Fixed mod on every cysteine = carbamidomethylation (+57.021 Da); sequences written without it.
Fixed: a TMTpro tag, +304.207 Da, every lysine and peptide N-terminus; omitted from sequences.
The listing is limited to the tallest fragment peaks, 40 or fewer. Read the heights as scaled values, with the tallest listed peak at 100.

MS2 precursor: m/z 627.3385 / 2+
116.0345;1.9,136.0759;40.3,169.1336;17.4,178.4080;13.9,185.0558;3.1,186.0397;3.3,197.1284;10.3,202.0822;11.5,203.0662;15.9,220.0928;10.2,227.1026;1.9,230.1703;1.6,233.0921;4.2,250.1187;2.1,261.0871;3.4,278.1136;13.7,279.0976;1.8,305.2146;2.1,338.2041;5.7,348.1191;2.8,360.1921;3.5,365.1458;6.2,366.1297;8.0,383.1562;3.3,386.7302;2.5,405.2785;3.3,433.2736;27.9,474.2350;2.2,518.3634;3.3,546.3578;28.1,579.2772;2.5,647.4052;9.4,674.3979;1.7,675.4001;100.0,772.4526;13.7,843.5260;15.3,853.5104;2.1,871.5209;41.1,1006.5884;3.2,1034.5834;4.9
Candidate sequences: {"QLEPVYNS": "99%"}
Mods: only the fixed ones
Formula: C50[13C]7H89N11[15N]2O18
Monoisotopic mass: 1252.6624 Da
Precursor mass error: +0.0 ppm
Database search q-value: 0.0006
Taxon: Homo sapiens
Precursor neutral mass: 1252.662 Da
Specificity: one end was not made by the enzyme
Residues whose order the peaks leave open: N7-S8
Peaks accounted for: imm Y (136.08), int PV-CO (169.13), int PV (197.13), y2-H2O (202.08), y2-NH3 (203.07), y2 (220.09), int EP (227.10), int YN-CO (250.12), int YN (278.11), whole tag (305.21), int PVY (360.19), y3-H2O (365.15), y3-NH3 (366.13), y3 (383.16), a1 (405.28), b1 (433.27), int PVYN (474.24), a2 (518.36), b2 (546.36), y5 (579.28), a3 (647.41), b3 (675.40), b4 (772.45), a5 (843.53), b5-H2O (853.51), b5 (871.52), a6 (1006.59), b6 (1034.58)

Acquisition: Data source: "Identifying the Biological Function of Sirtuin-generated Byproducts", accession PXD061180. In terms of species, the sample is from Homo sapiens. Digestion of the proteins employed trypsin. Fragmentation: HCD; instrument: Orbitrap Fusion Lumos.